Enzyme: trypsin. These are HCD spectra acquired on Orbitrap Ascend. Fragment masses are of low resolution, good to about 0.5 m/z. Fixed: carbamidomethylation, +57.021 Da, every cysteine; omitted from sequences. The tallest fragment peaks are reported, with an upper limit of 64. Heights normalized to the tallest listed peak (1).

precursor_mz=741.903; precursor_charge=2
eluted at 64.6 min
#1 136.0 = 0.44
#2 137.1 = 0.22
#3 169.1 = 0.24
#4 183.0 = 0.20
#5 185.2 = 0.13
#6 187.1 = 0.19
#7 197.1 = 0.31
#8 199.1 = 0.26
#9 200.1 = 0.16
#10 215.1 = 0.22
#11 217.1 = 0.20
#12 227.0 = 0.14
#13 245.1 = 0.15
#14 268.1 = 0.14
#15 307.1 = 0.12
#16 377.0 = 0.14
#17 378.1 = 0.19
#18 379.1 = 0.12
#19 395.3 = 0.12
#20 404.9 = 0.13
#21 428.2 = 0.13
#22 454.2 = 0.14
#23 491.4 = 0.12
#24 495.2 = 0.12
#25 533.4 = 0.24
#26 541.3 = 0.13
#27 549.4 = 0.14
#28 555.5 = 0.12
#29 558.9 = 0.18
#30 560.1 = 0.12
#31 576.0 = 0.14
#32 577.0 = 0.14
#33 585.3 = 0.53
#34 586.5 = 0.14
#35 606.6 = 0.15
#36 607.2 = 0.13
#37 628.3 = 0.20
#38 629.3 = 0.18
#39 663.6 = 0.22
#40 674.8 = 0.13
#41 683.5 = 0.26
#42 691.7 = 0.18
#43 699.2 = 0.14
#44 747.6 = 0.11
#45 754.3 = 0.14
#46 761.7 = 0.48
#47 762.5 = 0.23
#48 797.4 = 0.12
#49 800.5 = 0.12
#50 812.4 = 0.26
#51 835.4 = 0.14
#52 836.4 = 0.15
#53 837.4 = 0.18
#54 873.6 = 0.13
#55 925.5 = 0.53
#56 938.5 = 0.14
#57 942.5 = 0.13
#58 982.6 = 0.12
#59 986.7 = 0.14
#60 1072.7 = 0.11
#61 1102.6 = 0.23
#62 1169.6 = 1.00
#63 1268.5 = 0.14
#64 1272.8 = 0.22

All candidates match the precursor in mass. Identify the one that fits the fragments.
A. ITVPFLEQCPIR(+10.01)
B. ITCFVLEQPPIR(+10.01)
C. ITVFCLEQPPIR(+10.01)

The answer is A.

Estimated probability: 0.99
Fragment assignments: y(9) (1169.6), y(7) (925.5), y(9)++ (585.3), b(2)-H2O (197.1), y(5) (683.5), y(6) (812.4), b(2) (215.1), a(2) (187.1), y(10) (1268.5), y(1) (185.2), b(7) (800.5), y(3) (395.3), y(8) (1072.7)